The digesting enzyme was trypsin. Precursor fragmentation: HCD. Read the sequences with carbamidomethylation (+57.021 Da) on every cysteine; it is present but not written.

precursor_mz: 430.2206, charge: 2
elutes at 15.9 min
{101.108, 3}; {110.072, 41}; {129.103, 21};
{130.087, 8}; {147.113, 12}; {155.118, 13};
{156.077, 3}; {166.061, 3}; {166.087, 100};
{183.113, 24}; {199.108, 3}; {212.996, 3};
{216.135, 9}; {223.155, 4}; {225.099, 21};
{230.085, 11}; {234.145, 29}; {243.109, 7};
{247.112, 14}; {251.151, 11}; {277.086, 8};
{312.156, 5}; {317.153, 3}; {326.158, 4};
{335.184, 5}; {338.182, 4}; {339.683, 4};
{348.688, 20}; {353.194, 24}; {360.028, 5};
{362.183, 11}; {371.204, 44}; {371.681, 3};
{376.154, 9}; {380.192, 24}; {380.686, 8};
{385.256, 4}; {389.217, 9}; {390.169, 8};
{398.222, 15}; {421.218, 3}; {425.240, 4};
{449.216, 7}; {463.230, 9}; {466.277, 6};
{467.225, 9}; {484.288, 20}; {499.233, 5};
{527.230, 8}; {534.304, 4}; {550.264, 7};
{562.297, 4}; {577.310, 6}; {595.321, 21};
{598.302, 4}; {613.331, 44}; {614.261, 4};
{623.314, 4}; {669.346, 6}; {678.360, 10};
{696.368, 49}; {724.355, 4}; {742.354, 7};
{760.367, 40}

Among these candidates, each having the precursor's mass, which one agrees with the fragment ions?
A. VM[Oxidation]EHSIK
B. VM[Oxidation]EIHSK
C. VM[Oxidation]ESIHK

Answer: B (VM[Oxidation]EIHSK).

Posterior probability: 0.99
Marked peaks:
ion	m/z
K immonium	101.108
H immonium	110.072
y(1)-H2O	129.103
y(1)-NH3	130.087
y(1)	147.113
b(2)-CH4SO	183.113
y(2)-H2O	216.135
int(IH-CO)	223.155
int(HS)	225.099
y(2)	234.145
b(2)	247.112
int(IH)	251.151
int(M[Oxidation]E)	277.086
b(3)-CH4SO	312.156
int(IHS)	338.182
y(6)-CH4SO^2+	348.688
y(3)-H2O	353.194
int(EIH-H2O)	362.183
y(3)	371.204
y(6)-H2O^2+	371.681
b(3)	376.154
int(EIH)	380.192
y(6)^2+	380.686
int(M[Oxidation]EI)	390.169
parent-CH4SO^2+	398.222
parent-H2O^2+	421.218
b(4)-CH4SO	425.240
y(4)-H2O	466.277
int(EIHS)	467.225
y(4)	484.288
int(M[Oxidation]EIH)	527.230
b(5)-CH4SO	562.297
y(5)-H2O	595.321
y(5)	613.331
y(6)-CH4SO	696.368
y(6)-H2O	742.354
y(6)	760.367